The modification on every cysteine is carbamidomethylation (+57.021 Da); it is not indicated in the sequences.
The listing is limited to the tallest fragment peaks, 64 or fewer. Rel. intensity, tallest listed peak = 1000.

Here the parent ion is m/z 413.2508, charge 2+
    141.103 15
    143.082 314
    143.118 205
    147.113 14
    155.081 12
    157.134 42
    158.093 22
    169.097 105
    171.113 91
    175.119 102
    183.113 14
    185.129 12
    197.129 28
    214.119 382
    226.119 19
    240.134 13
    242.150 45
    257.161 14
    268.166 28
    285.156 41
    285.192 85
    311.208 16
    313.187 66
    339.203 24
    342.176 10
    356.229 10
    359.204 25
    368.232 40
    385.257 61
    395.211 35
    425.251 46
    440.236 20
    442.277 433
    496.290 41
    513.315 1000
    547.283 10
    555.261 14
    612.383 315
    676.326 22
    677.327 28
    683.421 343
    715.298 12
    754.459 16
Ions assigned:
mz,ion
175.12,y1
385.26,y3
442.28,y4
513.32,y5
257.16,y5++
612.38,y6
683.42,y7
754.46,y8
143.08,b2
214.12,b3
313.19,b4
158.09,y1-NH3
368.23,y3-NH3
425.25,y4-NH3
496.29,y5-NH3
285.19,a4
143.12,int(AV-CO)
155.08,int(GP)
171.11,int(AV)
226.12,int(AGP)
242.15,int(AAV)
268.17,int(GPL)
339.20,int(AGPL)
Top candidate: AAAVAGPLR 0.99
PTMs: none; Molecular formula: C36H64N12O10; Mass error: +0.3 ppm; Intensity explained: 88%; Bonds covered: 7 of 8; Source protein: Ribosome biogenesis regulatory protein homolog (rrsr-1, Q9XVT0); Protein positions: 271-279; Species: Caenorhabditis elegans; Observed mass: 824.487 Da

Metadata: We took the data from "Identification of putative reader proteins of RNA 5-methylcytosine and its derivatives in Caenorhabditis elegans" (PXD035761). Sampled organism(s): Caenorhabditis elegans. Recorded for this sample: material: whole worm lysate, RNA bait pulldown; time: gravid adult; medium: NGM plates with E. coli HB101. Proteins were proteolysed with trypsin. Acquisition was done on Q Exactive. Peaks come from MaxQuant's processed lists, in which most multiply charged fragments are given as 1+.